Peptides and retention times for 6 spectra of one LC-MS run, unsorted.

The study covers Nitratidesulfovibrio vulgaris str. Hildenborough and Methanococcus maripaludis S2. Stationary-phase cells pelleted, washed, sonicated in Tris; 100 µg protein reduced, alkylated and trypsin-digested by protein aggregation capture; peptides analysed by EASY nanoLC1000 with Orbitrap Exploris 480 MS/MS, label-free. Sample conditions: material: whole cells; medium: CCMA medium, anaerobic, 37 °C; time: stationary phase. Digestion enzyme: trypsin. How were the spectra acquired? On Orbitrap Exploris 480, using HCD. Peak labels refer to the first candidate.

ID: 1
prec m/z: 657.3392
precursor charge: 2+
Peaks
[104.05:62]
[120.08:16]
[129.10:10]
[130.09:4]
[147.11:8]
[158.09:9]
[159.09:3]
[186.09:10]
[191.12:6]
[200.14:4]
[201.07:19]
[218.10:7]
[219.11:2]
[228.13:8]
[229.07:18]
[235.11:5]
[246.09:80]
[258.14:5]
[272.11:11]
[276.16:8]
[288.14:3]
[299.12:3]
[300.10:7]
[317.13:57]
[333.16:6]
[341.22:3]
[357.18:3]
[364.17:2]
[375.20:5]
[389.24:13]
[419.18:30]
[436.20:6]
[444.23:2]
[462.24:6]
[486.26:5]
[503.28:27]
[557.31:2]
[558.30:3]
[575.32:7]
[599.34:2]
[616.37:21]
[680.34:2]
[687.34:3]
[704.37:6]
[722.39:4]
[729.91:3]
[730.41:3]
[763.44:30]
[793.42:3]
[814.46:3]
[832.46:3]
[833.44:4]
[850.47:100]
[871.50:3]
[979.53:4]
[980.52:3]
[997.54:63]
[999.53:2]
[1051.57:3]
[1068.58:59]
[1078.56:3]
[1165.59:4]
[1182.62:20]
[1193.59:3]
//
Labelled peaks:
mz,ion
147.11,y1
276.16,y2
389.24,y3
503.28,y4
616.37,y5
763.44,y6
850.47,y7
997.54,y8
1068.58,y9
1182.62,y10
246.09,b2
317.13,b3
129.10,y1-H2O
130.09,y1-NH3
258.14,y2-H2O
486.26,y4-NH3
599.34,y5-NH3
832.46,y7-H2O
833.44,y7-NH3
979.53,y8-H2O
1165.59,y10-NH3
229.07,b2-NH3
299.12,b3-H2O
300.10,b3-NH3
218.10,a2
158.09,NA-CO internal
186.09,NA internal
191.12,AF-CO internal
200.14,LN-CO internal
219.11,AF internal
228.13,LN internal
235.11,FS internal
333.16,NAF internal
341.22,LNL internal
357.18,NLE internal
375.20,FLN internal
462.24,SFLN internal
104.05,immonium M
120.08,immonium F
Sequences that fit:
  MNAFSFLNLEK - 0.99
Recorded at 41.0 min

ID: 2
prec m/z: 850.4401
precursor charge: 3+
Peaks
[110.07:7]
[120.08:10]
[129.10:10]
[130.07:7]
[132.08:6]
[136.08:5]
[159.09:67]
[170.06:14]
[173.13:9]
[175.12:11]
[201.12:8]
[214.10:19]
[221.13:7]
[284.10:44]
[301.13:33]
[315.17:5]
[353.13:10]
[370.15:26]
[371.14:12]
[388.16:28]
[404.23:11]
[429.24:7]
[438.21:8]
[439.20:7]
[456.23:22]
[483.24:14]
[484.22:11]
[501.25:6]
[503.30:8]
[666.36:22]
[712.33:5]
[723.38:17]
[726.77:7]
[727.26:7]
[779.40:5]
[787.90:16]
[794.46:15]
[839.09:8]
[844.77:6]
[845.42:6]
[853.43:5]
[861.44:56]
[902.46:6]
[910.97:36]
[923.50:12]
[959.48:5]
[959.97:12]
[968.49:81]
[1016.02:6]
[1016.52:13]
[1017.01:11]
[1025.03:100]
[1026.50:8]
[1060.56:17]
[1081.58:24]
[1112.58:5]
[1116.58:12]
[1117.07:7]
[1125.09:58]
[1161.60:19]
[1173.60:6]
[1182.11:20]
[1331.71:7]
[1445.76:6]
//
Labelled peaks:
mz,ion
175.12,y1
404.23,y3
503.30,y4
666.36,y5
794.46,y6
923.50,y7
1060.56,y8
1161.60,y9
1331.71,y11
1445.76,y12
723.38,y12++
787.90,y13++
861.44,y14++
910.97,y15++
968.49,y16++
1025.03,y17++
1081.58,y18++
1125.09,y19++
1182.11,y20++
301.13,b2
388.16,b3
501.25,b4
779.40,y13-NH3++
902.46,y15-NH3++
959.48,y16-H2O++
959.97,y16-NH3++
1016.02,y17-H2O++
1016.52,y17-NH3++
1116.58,y19-NH3++
1173.60,y20-NH3++
284.10,b2-NH3
370.15,b3-H2O
371.14,b3-NH3
483.24,b4-H2O
484.22,b4-NH3
712.33,b6-NH3
844.77,precursor-NH3+++
173.13,SI-CO internal
201.12,SI internal
315.17,NSI internal
429.24,SIID internal
110.07,immonium H
120.08,immonium F
136.08,immonium Y
159.09,immonium W
Sequences that fit:
  WNSIIDVFENGLTHEKYVTQR - 0.99
Recorded at 41.5 min

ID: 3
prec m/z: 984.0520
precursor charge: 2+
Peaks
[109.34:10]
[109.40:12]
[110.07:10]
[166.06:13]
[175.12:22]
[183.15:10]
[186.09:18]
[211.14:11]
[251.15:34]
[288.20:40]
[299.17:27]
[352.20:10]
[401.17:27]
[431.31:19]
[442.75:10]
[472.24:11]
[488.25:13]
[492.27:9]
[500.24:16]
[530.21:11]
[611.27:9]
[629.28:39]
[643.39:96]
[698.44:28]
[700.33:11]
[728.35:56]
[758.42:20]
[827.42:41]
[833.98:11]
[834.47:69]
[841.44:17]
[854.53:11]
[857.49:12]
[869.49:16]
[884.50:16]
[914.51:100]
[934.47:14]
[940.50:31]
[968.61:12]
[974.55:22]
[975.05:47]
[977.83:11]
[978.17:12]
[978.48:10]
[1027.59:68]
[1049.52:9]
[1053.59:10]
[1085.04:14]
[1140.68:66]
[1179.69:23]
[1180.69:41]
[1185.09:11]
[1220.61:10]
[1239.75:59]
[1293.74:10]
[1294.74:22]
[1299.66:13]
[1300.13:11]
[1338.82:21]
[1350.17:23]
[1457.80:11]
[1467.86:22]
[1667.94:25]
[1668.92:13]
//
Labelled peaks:
mz,ion
175.12,y1
431.31,y3
643.39,y5
758.42,y6
857.49,y7
914.51,y8
1027.59,y9
1140.68,y10
1239.75,y11
1338.82,y12
1467.86,y13
401.17,b4
500.24,b5
629.28,b6
728.35,b7
827.42,b8
940.50,b9
1053.59,b10
611.27,b6-H2O
472.24,a5
975.05,precursor-H2O++
Sequences that fit:
  VGDEVEVVILGVDPDKKR - 0.99
Recorded at 30.2 min

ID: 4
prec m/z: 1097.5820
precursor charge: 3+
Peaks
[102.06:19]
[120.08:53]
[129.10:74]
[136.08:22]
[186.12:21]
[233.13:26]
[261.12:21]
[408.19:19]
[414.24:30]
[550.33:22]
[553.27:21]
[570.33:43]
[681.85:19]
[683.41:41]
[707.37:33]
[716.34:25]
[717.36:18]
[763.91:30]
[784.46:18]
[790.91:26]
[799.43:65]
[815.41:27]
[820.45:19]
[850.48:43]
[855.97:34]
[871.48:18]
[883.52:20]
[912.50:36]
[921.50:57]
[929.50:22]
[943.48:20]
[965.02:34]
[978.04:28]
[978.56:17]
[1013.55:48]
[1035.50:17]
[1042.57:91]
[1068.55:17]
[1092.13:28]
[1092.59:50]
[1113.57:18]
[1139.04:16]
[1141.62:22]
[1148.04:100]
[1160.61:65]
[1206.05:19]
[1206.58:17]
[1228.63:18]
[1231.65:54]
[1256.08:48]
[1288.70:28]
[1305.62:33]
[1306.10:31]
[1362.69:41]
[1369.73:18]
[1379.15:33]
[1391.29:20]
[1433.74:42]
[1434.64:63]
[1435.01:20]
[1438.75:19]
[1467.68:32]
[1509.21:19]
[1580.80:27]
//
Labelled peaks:
mz,ion
550.33,y4
850.48,y7
1013.55,y8
1160.61,y9
1231.65,y10
1362.69,y11
681.85,y11++
1433.74,y12
1580.80,y13
790.91,y13++
1369.73,y24++
553.27,b5
716.34,b6
815.41,b7
943.48,b8
1228.63,b11
707.37,b13++
763.91,b14++
799.43,b15++
855.97,b16++
929.50,b17++
965.02,b18++
414.24,QTLA internal
102.06,immonium E
120.08,immonium F
136.08,immonium Y
Sequences that fit:
  TGKEHYVQTLAQGLALFAMAFYGKDIVYR - 0.99
Recorded at 54.4 min

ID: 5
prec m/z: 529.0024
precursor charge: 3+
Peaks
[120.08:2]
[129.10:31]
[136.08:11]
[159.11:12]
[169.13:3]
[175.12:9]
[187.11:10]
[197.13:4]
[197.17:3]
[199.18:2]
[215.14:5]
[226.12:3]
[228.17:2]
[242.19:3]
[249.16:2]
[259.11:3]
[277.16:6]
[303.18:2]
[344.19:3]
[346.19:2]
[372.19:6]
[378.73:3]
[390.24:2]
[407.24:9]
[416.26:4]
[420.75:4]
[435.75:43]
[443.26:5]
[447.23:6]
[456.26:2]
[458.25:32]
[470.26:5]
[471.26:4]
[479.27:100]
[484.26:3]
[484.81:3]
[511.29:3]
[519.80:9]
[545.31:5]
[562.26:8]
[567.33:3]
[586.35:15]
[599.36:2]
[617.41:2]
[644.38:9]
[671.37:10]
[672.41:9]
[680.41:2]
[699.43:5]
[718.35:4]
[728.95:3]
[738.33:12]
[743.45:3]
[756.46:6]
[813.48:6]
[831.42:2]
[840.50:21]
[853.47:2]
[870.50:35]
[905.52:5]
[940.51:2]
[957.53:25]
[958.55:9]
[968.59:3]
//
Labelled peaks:
mz,ion
175.12,y1
303.18,y3
416.26,y4
545.31,y5
644.38,y6
743.45,y7
840.50,y8
420.75,y8++
968.59,y9
484.81,y9++
672.41,y12++
728.95,y13++
242.19,b2
617.41,b5
136.08,immonium Y
Sequences that fit:
  KIYLVKPVVEIGAR - 0.99
Another precursor seems to contribute: ELSVRIPAGVDTGNR (3+, m/z 528.63): y3 346.19, y4 447.23, y5 562.26, y7 718.35
Recorded at 23.8 min

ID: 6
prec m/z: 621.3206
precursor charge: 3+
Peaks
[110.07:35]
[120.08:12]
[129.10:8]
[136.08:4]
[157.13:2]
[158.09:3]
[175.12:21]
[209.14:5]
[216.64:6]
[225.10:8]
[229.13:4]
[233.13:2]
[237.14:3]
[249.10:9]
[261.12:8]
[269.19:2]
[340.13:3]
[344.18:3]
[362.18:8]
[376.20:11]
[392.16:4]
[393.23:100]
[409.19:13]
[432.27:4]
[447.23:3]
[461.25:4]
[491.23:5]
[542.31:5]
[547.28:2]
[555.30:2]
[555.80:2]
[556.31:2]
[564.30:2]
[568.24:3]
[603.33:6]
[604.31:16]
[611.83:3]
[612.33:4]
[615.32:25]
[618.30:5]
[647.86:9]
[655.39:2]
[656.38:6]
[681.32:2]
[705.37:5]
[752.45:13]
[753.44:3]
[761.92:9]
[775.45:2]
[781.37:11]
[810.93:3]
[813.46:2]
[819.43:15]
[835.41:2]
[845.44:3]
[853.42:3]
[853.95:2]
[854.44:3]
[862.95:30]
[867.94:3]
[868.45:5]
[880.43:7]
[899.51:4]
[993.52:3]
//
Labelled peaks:
mz,ion
175.12,y1
432.27,y3
216.64,y3++
555.80,y9++
647.86,y11++
705.37,y12++
761.92,y13++
819.43,y14++
862.95,y15++
225.10,b2
340.13,b3
568.24,b5
681.32,b6
158.09,y1-NH3
845.44,y7-NH3
547.28,y9-NH3++
810.93,y14-NH3++
853.95,y15-H2O++
854.44,y15-NH3++
835.41,b8-H2O
615.32,precursor-H2O+++
110.07,immonium H
120.08,immonium F
556.31,y9++ isotope
Sequences that fit:
  HSDIDIATFTTLDTRR - 0.99
Recorded at 28.1 min